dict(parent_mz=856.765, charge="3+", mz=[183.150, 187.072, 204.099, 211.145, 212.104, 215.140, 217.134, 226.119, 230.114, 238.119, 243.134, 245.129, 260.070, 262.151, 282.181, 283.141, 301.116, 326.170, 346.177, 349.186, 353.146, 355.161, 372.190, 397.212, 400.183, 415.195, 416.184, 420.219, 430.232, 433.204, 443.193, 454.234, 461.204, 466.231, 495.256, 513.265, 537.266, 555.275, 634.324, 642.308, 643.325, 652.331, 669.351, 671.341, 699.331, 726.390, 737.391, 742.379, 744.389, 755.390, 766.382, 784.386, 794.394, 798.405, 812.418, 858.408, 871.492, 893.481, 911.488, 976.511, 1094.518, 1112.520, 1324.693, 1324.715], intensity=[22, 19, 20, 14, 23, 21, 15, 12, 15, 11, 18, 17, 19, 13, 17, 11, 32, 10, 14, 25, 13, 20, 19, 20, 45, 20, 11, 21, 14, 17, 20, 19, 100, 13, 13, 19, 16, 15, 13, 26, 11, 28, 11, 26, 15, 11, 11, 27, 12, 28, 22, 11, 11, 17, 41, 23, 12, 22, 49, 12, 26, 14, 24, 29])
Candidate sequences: {"GGADVIELGVPFTDPIADGPTIQTAN": "90%"}
Chemical formula: C113H178N28O40
Share of listed intensity explained: 47%
Protein match: Tryptophan synthase (SMACR_08139, A0A8S8ZDN7)
Protein positions: 43-68
Taxon: Sordaria macrospora
Precursor neutral mass: 2567.273 Da
Peptide ends: one end was not made by the enzyme
Peak annotations: int(PFTD) = 461.204, b10 = 911.488, b5 = 400.183, b9 = 812.418, b4 = 301.116, b8 = 755.390, b7 = 642.308, int(PFTDPI) = 671.341, b10-H2O = 893.481, y2 = 204.099, y4-H2O = 415.195, y2-NH3 = 187.072, b6 = 513.265, a5 = 372.190, y4 = 433.204, int(PIA) = 282.181, int(PFT) = 346.177, b6-H2O = 495.256, y7 = 744.389, b8-H2O = 737.391, y7-H2O = 726.390, y8-NH3 = 784.386, b9-H2O = 794.394, y4-NH3 = 416.184, int(DPI) = 326.170

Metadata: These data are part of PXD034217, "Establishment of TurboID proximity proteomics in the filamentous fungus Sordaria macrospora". The sample comes from Sordaria macrospora. Mycelium ground in liquid nitrogen, lysed, SDS-denatured; biotinylated proteins enriched on Strep-Tactin Sepharose, short SDS-PAGE, in-gel trypsin digest, C18 StageTips; nanoLC C18 50 cm, Q Exactive HF, HCD, label-free quantification (MaxQuant). Sample details: material: mycelium; medium: Sordaria Westergaard's medium with 50 nM biotin and 40 mg/L arginine; time: 4 days growth; treatment: biotin boost 10 µM, 30 min; extract: biotin affinity purification (Strep-Tactin). The digesting enzyme was trypsin. Source instrument: Q Exactive HF. Processing: isotope clusters collapsed and converted to charge 1; other peaks left as measured.